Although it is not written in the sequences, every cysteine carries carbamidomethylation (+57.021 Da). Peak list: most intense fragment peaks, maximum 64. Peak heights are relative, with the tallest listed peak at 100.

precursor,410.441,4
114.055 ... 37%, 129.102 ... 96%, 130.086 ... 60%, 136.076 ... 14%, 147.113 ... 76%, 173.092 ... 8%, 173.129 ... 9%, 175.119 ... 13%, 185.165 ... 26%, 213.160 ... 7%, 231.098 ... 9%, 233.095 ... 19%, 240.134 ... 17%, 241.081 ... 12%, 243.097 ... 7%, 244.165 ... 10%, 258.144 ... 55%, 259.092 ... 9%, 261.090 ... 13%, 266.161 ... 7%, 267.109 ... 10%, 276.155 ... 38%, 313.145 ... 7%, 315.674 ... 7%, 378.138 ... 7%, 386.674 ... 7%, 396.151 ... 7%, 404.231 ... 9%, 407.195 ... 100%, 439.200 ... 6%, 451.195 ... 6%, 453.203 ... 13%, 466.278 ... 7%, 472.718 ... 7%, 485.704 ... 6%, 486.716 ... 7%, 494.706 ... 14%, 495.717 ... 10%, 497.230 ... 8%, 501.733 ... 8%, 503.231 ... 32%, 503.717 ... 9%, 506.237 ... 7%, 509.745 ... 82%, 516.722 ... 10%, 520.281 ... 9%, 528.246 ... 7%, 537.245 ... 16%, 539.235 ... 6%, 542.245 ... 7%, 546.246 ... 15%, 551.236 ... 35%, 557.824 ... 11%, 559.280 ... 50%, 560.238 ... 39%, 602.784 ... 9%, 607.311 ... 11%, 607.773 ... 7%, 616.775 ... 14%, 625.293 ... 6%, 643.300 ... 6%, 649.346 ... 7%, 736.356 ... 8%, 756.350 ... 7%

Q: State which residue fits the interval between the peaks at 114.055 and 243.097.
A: Taking the difference yields 129.042, in agreement with glutamate (E), residue mass 129.043.

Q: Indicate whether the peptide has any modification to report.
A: Yes: acetylation on the N-terminus.

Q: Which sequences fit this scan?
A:
* [Acetyl]-AEEHKHEESIMEK - 0.99

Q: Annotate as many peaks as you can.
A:
114.055 → b1
129.102 → y1-H2O
130.086 → y1-NH3
147.113 → y1
231.098 → int(EE-CO)
233.095 → int(ME-CO)
241.081 → int(EE-H2O)
243.097 → b2
258.144 → y2-H2O
259.092 → int(EE)
261.090 → int(ME)
266.161 → int(HK)
267.109 → int(EH)
276.155 → y2
378.138 → int(EEH-H2O)
396.151 → int(EEH)
407.195 → y3
501.733 → y8++
516.722 → b8++
520.281 → y4
551.236 → b9-H2O++
560.238 → b9++
607.311 → y5
607.773 → b10-H2O++
616.775 → b10++
736.356 → y6

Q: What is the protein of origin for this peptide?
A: Reticulon-like protein B3 (RTNLB3, Q9SH59), residues 2 to 14.